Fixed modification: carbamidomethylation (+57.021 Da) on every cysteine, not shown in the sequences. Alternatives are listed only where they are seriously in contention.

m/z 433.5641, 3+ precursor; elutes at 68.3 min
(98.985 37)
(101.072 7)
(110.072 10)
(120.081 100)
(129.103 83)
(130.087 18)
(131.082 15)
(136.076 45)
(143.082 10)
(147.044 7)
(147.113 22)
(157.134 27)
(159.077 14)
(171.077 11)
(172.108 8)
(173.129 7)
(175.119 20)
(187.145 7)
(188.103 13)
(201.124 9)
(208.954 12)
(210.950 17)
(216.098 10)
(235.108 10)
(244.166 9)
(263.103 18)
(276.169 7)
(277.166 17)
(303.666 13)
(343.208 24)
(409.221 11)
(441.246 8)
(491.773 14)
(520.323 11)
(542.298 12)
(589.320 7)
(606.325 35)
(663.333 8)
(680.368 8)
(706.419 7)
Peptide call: NTTTFKPFTNK (confident, 99%)
Molecular formula: C59H91N15O18; Intensity explained: 47%; Cleavages seen: 6 of 10; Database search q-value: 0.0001; From protein: Pre-rRNA-processing protein RIX1 (RIX1, P38883); Residues: 175-185
Peaks accounted for: Imm-F (120.081), y1-H2O (129.103), y1-NH3 (130.087), y2²⁺ (131.082), y1 (147.113), a2 (188.103), b2 (216.098), y5²⁺ (303.666), y7²⁺ (441.246), y8²⁺ (491.773), y9²⁺ (542.298), y5 (606.325)

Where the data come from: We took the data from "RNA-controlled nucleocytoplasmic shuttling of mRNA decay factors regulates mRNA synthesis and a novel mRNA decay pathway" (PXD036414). Species: Saccharomyces cerevisiae. Conditions of this sample: treatment: anti-FLAG pull-down (bait Xrn1-FLAG); extract: SDS-PAGE in-gel tryptic digest. The protease here was trypsin. Fragmentation was carried out by HCD, with Q Exactive as the instrument.